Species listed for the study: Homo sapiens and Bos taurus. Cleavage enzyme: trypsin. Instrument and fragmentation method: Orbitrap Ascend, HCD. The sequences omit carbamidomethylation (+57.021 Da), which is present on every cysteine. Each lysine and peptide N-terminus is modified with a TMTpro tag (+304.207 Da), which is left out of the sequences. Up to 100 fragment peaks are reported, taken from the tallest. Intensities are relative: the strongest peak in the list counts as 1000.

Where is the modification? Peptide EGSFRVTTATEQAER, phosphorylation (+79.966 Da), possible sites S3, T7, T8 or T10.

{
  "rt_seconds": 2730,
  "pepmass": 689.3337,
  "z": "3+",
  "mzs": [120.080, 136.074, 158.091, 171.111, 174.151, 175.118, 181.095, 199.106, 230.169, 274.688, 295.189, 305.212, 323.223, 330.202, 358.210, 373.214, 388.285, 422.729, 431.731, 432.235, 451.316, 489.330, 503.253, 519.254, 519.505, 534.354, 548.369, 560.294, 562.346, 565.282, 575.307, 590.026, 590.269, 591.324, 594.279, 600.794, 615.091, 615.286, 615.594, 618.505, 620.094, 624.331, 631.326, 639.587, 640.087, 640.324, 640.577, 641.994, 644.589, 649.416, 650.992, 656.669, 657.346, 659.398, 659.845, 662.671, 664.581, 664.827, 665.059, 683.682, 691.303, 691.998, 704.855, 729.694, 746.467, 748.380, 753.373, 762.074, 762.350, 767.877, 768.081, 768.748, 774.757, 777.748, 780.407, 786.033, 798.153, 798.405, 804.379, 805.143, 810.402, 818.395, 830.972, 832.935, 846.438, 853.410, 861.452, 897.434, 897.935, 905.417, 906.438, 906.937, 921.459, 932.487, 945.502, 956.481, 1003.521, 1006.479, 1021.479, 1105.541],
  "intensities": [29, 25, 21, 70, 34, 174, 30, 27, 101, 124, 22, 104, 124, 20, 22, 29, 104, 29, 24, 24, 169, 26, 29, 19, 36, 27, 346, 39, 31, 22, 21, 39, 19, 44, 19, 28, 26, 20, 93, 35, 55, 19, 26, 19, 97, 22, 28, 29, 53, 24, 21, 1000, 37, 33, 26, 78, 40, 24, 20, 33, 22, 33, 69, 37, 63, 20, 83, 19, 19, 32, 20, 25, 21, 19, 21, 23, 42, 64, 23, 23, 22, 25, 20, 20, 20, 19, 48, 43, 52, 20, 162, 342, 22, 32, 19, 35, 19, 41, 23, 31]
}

Judged by y12++ at 704.855, y9 at 1006.479 and y10 at 1105.541, the fit is to S3 and not to T7. The assignment to S3 agrees with y12++ at 704.855, y9 at 1006.479 and y10 at 1105.541, while the assignment to T8 does not. Supporting ion data: y12++ at 704.855, y9 at 1006.479 and y10 at 1105.541. Fit: S3, not T10. The site is S3, and the peptide is written EGS[+79.9663]FRVTTATEQAER.

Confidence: high, 99%
Assignments: immonium F (120.080); y1-NH3 (158.091); y1 (175.118); tag ion (305.212); b5-H3PO4++ (432.235); y4 (503.253); b3-H3PO4 (560.294); y11++ (631.326); parent-H3PO4+++ (656.669); y12++ (704.855); y14-H3PO4++ (767.877); y7 (804.379); b13-H3PO4++ (832.935); y8 (905.417); y9 (1006.479); y10 (1105.541)